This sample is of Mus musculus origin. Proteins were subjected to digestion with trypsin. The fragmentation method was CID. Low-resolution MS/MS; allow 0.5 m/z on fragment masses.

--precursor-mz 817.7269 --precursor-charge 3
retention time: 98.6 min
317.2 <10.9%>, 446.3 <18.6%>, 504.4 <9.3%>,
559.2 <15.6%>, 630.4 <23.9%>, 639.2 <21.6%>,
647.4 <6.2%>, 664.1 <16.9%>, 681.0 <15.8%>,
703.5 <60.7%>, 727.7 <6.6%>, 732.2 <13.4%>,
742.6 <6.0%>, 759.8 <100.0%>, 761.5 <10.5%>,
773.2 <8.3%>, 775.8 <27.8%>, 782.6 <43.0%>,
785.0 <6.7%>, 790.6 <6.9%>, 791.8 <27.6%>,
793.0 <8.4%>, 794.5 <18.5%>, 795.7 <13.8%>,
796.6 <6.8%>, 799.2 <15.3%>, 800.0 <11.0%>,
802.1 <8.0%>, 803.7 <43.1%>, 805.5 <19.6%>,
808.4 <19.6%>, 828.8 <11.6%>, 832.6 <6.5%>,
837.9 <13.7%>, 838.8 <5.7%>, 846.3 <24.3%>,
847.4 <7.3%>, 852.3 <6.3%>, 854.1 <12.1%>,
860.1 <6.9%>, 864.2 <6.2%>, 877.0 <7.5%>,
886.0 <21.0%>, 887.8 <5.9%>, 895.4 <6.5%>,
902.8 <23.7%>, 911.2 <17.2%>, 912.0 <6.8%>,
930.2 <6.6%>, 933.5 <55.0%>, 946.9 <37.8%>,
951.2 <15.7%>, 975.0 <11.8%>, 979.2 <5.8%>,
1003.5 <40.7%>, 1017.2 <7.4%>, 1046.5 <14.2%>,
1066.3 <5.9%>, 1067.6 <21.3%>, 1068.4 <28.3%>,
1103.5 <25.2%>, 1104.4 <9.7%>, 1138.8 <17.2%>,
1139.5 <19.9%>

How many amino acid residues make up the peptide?
Residue count: 20.

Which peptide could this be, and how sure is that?
[TMT6plex]-GHMVSDEYEQLSSEALEAAR, probability 0.99

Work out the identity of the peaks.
{"317.2": "y3", "446.3": "y4", "559.2": "y5", "630.4": "y6", "703.5": "b10++", "759.8": "b11++", "794.5": "b12-H2O++", "803.7": "b12++", "837.9": "b13-H2O++", "846.3": "y8", "847.4": "y8 13C", "933.5": "y9", "946.9": "b15++", "1003.5": "b16++", "1046.5": "y10", "1103.5": "b18++"}

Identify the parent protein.
Large ribosomal subunit protein uL16-like (Rpl10l, P86048), residues 50 to 69; number of other genes with the same peptide: 3.

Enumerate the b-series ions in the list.
b10, b11, b12, b15, b16 and b18.

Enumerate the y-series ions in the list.
y3, y4, y5, y6, y8, y9 and y10.

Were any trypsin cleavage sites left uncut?
No missed sites.